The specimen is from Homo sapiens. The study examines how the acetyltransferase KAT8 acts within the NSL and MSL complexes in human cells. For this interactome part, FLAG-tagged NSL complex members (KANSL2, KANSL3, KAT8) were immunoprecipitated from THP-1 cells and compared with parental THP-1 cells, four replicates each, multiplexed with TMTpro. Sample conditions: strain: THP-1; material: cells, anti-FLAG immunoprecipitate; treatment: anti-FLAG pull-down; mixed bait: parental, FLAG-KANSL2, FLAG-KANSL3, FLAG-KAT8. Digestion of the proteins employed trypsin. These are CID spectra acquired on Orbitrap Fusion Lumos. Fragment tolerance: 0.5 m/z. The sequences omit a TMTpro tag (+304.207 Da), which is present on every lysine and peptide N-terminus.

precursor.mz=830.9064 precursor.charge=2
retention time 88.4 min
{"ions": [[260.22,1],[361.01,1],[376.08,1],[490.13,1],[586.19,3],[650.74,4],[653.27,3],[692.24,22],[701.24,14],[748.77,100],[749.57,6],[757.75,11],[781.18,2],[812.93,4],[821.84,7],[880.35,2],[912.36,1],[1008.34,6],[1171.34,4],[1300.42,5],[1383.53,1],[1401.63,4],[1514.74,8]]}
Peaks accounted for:
m/z 260.22: y2+ +LQ
m/z 361.01: y3+ +T
m/z 490.13: y4+ +E
m/z 653.27: y5+ +Y
m/z 912.36: y7+ +MQ
m/z 880.35: b5+
m/z 1008.34: b6+ +Q
m/z 1171.34: b7+ +Y
m/z 1300.42: b8+ +E
m/z 1401.63: b9+ +T
m/z 1514.74: b10+ +L
m/z 1383.53: b9-H2O+
m/z 821.84: p-H2O++
Top candidate: SDLEMQYETLQ (0.99)
Chemical formula: C65[13C]7H114N14[15N]2O26S
Calculated mass: 1659.7986 Da
Cleavages seen: 7 of 10
From protein: Keratin, type I cytoskeletal 9 (KRT9, P35527)
Location: 272-282
Protein's organism: Homo sapiens
Neutral mass: 1659.798 Da
Cleavage: one end was not made by the enzyme